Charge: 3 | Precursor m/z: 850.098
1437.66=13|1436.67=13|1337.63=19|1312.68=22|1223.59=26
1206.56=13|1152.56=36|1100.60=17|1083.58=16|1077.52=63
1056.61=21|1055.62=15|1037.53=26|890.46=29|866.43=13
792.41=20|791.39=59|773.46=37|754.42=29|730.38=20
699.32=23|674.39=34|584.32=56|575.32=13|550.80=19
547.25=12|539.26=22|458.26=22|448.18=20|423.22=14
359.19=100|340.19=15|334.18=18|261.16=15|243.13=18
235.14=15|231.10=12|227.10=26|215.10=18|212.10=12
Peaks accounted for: 261.16: y2; 334.18: b3; 340.19: PEI internal; 539.26: y9²⁺; 674.39: b6; 699.32: PEITEE internal; 773.46: b7; 866.43: y7; 1077.52: y9; 1206.56: y10
Candidate: VAYVQLVPEITEEPNYDEVVNK
Match probability: 90%
Modified residues: none
Elemental formula: C115H178N26O39
Calculated monoisotopic mass: 2547.2744 Da
Matched intensity: 26%
From protein: Thiol peroxidase (tpx, O66780)
Protein positions: 143-164
Neutral mass: 2547.272 Da
Stretches of unproven order: V1-Y3, V4-L6, P8-E12, P14-N15, Y16-V20, N21-K22
Another precursor seems to contribute: VDFNADFVGFEVPDK (2+, m/z 849.90): 215.10: b2; 359.19: y3; 458.26: y4; 547.25: b5; 791.39: y7; 890.46: y8; 1037.53: y9; 1152.56: y10; 1223.59: y11; 1337.63: y12

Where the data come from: organism=Aquifex aeolicus. Experimental condition: strain: VF5; material: cells; medium: SME mineral medium with thiosulfate under H2/CO2; time: late exponential phase; extract: total protein extract (5% SDS), S-Trap digestion. Proteolysis: trypsin. Tandem mass spectra were obtained on Q Exactive by means of HCD fragmentation.